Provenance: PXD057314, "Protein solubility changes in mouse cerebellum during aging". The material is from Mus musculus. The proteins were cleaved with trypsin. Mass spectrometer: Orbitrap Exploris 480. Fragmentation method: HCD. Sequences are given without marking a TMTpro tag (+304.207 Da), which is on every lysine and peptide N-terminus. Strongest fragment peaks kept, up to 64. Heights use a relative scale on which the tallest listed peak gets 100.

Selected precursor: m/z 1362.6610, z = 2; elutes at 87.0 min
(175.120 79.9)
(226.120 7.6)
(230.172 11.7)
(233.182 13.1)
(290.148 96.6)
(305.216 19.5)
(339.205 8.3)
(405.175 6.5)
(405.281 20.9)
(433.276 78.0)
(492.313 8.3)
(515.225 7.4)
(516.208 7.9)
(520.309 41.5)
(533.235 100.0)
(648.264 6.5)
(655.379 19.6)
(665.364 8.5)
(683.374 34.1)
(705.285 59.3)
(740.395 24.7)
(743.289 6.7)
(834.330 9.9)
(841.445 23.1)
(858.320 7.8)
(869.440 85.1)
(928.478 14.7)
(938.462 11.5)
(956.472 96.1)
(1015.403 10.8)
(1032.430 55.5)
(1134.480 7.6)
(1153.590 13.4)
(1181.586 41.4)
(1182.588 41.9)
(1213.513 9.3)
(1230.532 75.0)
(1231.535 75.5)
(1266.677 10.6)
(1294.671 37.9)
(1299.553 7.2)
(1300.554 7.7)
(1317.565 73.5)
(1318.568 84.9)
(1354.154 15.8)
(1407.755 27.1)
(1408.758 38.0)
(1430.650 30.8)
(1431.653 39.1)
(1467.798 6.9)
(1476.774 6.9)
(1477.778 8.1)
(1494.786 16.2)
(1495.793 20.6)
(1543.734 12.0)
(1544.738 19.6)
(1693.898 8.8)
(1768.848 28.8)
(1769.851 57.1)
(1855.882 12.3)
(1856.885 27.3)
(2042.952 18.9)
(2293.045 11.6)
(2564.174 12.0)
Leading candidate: QSYGESPQLLSPTPTEGDQDDR (99%)
Modifications: only the fixed ones | Chemical formula: C108[13C]7H179N29[15N]2O45 | Calculated monoisotopic mass: 2723.2847 Da | Precursor error: +8.4 ppm | Bonds covered: 18 of 21 | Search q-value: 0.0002
Identified fragments: 175.120 (y1); 226.120 (int. PQ); 290.148 (y2); 305.216 (intact tag); 339.205 (int. PQL); 405.175 (y3); 405.281 (a1); 433.276 (b1); 492.313 (a2); 515.225 (y4-H2O); 516.208 (y4-NH3); 520.309 (b2); 533.235 (y4); 648.264 (y5); 655.379 (a3); 665.364 (b3-H2O); 683.374 (b3); 705.285 (y6); 740.395 (b4); 834.330 (y7); 841.445 (a5); 869.440 (b5); 928.478 (a6); 938.462 (b6-H2O); 956.472 (b6); 1015.403 (y9-NH3); 1032.430 (y9); 1153.590 (a8); 1181.586 (b8); 1182.588 (b8+i); 1213.513 (y11-NH3); 1230.532 (y11); 1231.535 (y11+i); 1266.677 (a9); 1294.671 (b9); 1299.553 (y12-H2O); 1300.554 (y12-H2O+i); 1317.565 (y12); 1318.568 (y12+i); 1354.154 (parent-NH3(2+)); 1407.755 (b10); 1408.758 (b10+i); 1430.650 (y13); 1431.653 (y13+i); 1476.774 (b11-H2O); 1477.778 (b11-H2O+i); 1494.786 (b11); 1495.793 (b11+i); 1543.734 (y14); 1544.738 (y14+i); 1768.848 (y16); 1769.851 (y16+i); 1855.882 (y17)